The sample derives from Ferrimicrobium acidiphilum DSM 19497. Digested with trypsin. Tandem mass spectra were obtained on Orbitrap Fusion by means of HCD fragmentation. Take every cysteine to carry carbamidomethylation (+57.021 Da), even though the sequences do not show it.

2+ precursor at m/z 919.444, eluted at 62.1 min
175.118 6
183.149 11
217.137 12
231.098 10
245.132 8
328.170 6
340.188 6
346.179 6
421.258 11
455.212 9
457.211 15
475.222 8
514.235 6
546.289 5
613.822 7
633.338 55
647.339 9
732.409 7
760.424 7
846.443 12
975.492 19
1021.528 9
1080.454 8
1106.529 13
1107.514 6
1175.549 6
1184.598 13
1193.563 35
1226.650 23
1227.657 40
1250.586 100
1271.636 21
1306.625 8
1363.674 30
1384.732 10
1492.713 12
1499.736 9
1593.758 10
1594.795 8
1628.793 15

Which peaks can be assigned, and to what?
175.118,y_1
421.258,y_3
633.338,y_5
732.409,y_6
846.443,y_7
975.492,y_8
1106.529,y_9
1193.563,y_10
1250.586,y_11
1363.674,y_12
1492.713,y_13
1593.758,y_14
245.132,b_2
346.179,b_3
475.222,b_4
1175.549,y_10-H2O
328.170,b_3-H2O
457.211,b_4-H2O
217.137,a_2
231.098,internal TE

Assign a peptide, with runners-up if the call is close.
1. MLTEIGSMENVPDFVR [confident, 99%]

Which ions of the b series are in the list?
b2, b3 and b4.

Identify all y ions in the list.
y1, y3, y5, y6, y7, y8, y9, y10, y11, y12, y13 and y14.